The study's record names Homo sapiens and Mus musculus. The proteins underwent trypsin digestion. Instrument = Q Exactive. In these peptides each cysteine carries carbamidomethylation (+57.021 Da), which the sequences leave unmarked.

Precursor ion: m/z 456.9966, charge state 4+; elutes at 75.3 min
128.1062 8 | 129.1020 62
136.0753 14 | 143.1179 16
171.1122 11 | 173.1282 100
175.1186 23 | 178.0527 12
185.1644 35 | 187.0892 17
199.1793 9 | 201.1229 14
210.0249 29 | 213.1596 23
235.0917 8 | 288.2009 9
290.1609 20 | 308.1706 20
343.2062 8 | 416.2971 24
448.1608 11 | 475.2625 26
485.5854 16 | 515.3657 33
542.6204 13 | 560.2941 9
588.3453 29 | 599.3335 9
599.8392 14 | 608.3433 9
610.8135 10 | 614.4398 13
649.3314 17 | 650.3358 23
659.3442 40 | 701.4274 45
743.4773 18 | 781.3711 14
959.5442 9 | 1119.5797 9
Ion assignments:
175.1186,y1 +R
288.2009,y2 +L
416.2971,y3 +K
515.3657,y4 +V
614.4398,y5 +V
743.4773,y6 +E
959.5442,y8 +SE
1119.5797,y9 +C
560.2941,y9²⁺
610.8135,y10²⁺ +T
659.3442,y11²⁺ +P
485.5854,y12³⁺ +H
201.1229,b2 +TV
650.3358,y11-H2O²⁺
173.1282,a2
143.1179,GI-CO internal
171.1122,GI internal
308.1706,GIH internal
Potential peptides:
  TVGIHPTCSEEVVKLR, 0.99
Calculated mass: 1823.9564 Da
Precursor error: +0.5 ppm
Matched intensity: 48%
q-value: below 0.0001
Protein: Thioredoxin reductase 2, mitochondrial (TXNRD2, Q9NNW7)
Position in protein: 493-508
Protein's organism: Homo sapiens
Observed mass: 1823.957 Da
Residues whose order the peaks leave open: T1-V2, G3-I4, S9-E10